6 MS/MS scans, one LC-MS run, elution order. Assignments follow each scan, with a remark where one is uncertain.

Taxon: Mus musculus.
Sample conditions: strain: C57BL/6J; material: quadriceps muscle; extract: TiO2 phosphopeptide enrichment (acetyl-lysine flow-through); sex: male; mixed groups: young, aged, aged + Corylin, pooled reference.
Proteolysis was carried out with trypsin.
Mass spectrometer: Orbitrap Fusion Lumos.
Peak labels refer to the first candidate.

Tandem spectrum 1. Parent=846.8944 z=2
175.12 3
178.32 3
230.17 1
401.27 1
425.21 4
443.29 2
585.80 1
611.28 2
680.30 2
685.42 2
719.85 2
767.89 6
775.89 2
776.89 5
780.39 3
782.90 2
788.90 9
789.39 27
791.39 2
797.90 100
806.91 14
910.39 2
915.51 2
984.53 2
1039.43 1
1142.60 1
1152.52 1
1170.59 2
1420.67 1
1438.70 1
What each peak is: 175.12 [y1 +R] | 425.21 [y3 +YS] | 611.28 [y5 +GE] | 443.29 [b2 +[+229.1629]-GR] | 685.42 [b4 +LQ[+0.9840]] | 680.30 [y6-H2O] | 910.39 [y8-H3PO4] | 1039.43 [y9-H3PO4] | 1152.52 [y10-H3PO4] | 984.53 [b7-H3PO4] | 1170.59 [b9-H3PO4] | 585.80 [b9-H3PO4++] | 797.90 [precursor-H3PO4++] | 230.17 [tag ion]
Best candidate: [+229.1629]-GRLQ[+0.9840]T[+79.9663]ESGEYSR (0.85); or something else (0.15)

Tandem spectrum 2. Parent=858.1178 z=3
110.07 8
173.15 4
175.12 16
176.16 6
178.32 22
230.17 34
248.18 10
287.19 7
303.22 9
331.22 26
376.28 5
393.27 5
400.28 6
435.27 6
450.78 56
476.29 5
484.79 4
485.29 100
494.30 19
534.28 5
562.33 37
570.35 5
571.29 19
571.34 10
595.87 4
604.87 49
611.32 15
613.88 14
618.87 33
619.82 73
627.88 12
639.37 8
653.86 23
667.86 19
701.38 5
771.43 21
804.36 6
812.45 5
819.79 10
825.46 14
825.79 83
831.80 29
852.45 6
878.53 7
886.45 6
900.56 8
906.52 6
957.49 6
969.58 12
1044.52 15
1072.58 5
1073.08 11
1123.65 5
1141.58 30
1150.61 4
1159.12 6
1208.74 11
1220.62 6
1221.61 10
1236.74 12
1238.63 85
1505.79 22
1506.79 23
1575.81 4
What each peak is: 1221.61 [y10] | 611.32 [y10++] | 667.86 [y11++ +L] | 331.22 [b1 +[+229.1629]-T] | 957.49 [b7] | 1044.52 [b8 +S] | 1141.58 [b9 +P] | 1238.63 [b10 +P] | 639.37 [b5-H2O] | 1220.62 [b10-H2O] | 303.22 [a1] | 852.45 [precursor-NH3+++] | 230.17 [tag ion]
Best candidate: [+229.1629]-TS[-18.0106]SAVWNSPPLK[+229.1629]ATMVPSSGD (0.15); or [+229.1629]-TSS[-18.0106]AVWNSPPLK[+229.1629]ATMVPSSGD (0.15); or something else (0.70)
Positional isomers that this scan does not fully resolve.

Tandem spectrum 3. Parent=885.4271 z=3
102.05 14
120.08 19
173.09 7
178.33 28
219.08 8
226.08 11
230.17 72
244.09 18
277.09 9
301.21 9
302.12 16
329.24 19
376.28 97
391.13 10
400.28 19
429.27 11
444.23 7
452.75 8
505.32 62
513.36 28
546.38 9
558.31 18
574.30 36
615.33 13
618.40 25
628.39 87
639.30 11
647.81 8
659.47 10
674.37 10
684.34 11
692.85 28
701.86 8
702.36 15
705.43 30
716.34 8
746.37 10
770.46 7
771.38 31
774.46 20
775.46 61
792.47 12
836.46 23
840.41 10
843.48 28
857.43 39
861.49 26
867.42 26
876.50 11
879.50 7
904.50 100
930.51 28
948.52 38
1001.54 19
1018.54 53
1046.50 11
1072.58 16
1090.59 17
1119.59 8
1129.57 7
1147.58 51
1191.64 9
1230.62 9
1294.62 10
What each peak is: 376.28 [y1 +K[+229.1629]] | 505.32 [y2 +E] | 618.40 [y3 +L] | 705.43 [y4 +S] | 792.47 [y5 +S] | 879.50 [y6 +S] | 1046.50 [y7 +S[+79.9663]] | 329.24 [b1 +[+229.1629]-V] | 400.28 [b2 +A] | 513.36 [b3 +L] | 628.39 [b4 +D] | 775.46 [b5 +F] | 904.50 [b6 +E] | 1018.54 [b7 +N] | 1147.58 [b8 +E] | 1294.62 [b9 +M[+15.9949]] | 774.46 [y5-H2O] | 861.49 [y6-H2O] | 948.52 [y7-H3PO4] | 1090.59 [y9-H3PO4] | 1191.64 [y10-H3PO4] | 1129.57 [b8-H2O] | 1230.62 [b9-CH4SO] | 876.50 [a6] | 1119.59 [a8] | 173.09 [int. AT] | 219.08 [int. M[+15.9949]A] | 226.08 [int. EN-H2O] | 244.09 [int. EN] | 277.09 [int. EM[+15.9949]] | 391.13 [int. NEM[+15.9949]] | 102.05 [immonium E] | 120.08 [immonium F] | 230.17 [tag ion]
Best candidate: [+229.1629]-VALDFENEM[+15.9949]ATAAS[+79.9663]SSSLEK[+229.1629] (0.55); or [+229.1629]-VALDFENEM[+15.9949]ATAASS[+79.9663]SSLEK[+229.1629] (0.25); or [+229.1629]-VALDFENEM[+15.9949]ATAASSS[+79.9663]SLEK[+229.1629] (0.20)
Positional isomers that this scan does not fully resolve.

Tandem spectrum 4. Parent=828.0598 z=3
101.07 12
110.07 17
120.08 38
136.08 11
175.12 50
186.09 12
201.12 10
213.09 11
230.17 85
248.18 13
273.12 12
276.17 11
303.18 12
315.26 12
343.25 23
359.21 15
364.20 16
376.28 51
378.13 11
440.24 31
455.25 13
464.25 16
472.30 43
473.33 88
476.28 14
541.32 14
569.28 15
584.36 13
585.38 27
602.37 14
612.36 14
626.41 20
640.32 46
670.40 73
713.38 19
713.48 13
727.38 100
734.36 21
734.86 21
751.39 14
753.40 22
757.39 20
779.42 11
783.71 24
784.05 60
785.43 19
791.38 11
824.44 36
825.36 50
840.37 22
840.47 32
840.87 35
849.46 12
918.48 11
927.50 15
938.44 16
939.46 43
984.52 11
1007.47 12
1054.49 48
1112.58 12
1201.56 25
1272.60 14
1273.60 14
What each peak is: 175.12 [y1 +R] | 303.18 [y2 +Q] | 440.24 [y3 +H] | 569.28 [y4 +E] | 640.32 [y5 +A] | 753.40 [y6 +L] | 824.44 [y7 +A] | 939.46 [y8 +D] | 1054.49 [y9 +D] | 1201.56 [y10 +F] | 1272.60 [y11 +A] | 359.21 [b1 +[+229.1629]-Q[+0.9840]] | 472.30 [b2 +L] | 825.36 [b5 +S[+79.9663]AD] | 938.44 [b6 +L] | 541.32 [b3-H3PO4] | 612.36 [b4-H3PO4] | 727.38 [b5-H3PO4] | 840.47 [b6-H3PO4] | 927.50 [b7-H3PO4] | 1007.47 [b7-H2O] | 984.52 [b8-H3PO4] | 1112.58 [b9-H3PO4] | 186.09 [int. GQ] | 201.12 [int. LS] | 273.12 [int. SGQ] | 378.13 [int. FDD] | 101.07 [immonium Q] | 110.07 [immonium H] | 120.08 [immonium F] | 230.17 [tag ion] | 1273.60 [y11 iso1]
Best candidate: [+229.1629]-Q[+0.9840]LS[+79.9663]ADLSGQAFDDALAEHQR (0.90)

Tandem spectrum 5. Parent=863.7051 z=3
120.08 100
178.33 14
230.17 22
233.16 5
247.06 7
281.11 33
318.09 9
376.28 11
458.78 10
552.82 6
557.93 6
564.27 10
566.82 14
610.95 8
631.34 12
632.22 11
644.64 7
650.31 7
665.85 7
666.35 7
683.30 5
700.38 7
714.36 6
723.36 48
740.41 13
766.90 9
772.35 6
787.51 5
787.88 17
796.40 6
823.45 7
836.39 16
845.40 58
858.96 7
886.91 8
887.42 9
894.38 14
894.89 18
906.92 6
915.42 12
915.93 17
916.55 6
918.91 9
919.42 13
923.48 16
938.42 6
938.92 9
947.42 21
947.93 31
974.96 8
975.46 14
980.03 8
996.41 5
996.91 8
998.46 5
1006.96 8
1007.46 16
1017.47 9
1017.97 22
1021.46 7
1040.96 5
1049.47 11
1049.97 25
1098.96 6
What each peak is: 281.11 [y2 +FD] | 787.51 [b3 +[+229.1629]-AK[+229.1629]E] | 916.55 [b4 +E] | 458.78 [b4++] | 566.82 [b6++ +SE] | 631.34 [b7++ +E] | 772.35 [b9++ +S[+79.9663]D] | 894.38 [b11++ +ED] | 996.41 [b13++ +M[+15.9949]G] | 665.85 [b8-H3PO4++] | 723.36 [b9-H3PO4++] | 787.88 [b10-H3PO4++] | 845.40 [b11-H3PO4++] | 918.91 [b12-H3PO4++] | 947.42 [b13-H3PO4++] | 1049.47 [b15-H3PO4++] | 120.08 [immonium F] | 230.17 [tag ion] | 666.35 [b8-H3PO4++ iso1] | 894.89 [b11++ iso1] | 919.42 [b12-H3PO4++ iso1] | 947.93 [b13-H3PO4++ iso1] | 996.91 [b13++ iso1] | 1049.97 [b15-H3PO4++ iso1]
Best candidate: [+229.1629]-AK[+229.1629]EESEES[+79.9663]DEDM[+15.9949]GFGLFD (0.98)

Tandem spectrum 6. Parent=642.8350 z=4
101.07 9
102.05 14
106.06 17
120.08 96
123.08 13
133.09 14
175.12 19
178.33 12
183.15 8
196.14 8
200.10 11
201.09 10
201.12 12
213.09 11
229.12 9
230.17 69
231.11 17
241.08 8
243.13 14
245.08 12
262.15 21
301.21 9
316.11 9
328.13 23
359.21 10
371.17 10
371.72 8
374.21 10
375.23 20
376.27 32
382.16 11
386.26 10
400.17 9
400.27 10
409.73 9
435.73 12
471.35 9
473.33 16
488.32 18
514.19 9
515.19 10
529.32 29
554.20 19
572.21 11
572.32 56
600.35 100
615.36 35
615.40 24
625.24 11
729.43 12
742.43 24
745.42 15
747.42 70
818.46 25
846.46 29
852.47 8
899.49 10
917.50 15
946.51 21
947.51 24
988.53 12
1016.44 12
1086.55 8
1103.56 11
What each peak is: 175.12 [y1 +R] | 262.15 [y2 +S] | 375.23 [y3 +L] | 488.32 [y4 +L] | 745.42 [y6 +QQ[+0.9840]] | 846.46 [y7 +T] | 917.50 [y8 +A] | 988.53 [y9 +A] | 1103.56 [y10 +D] | 359.21 [b1 +[+229.1629]-E] | 529.32 [b3 +VA] | 600.35 [b4 +A] | 747.42 [b5 +F] | 818.46 [b6 +A] | 946.51 [b7 +Q] | 899.49 [y8-H2O] | 200.10 [int. AQ] | 201.12 [int. LS] | 229.12 [int. DL] | 243.13 [int. Q[+0.9840]L] | 101.07 [immonium Q] | 102.05 [immonium E] | 120.08 [immonium F] | 230.17 [tag ion] | 947.51 [b7 iso1]
Best candidate: [+229.1629]-EVAAFAQFGSDLDAATQQ[+0.9840]LLSR (0.60); or [+229.1629]-EVAAFAQFGSDLDAATQ[+0.9840]QLLSR (0.40)
Positional isomers that this scan does not fully resolve.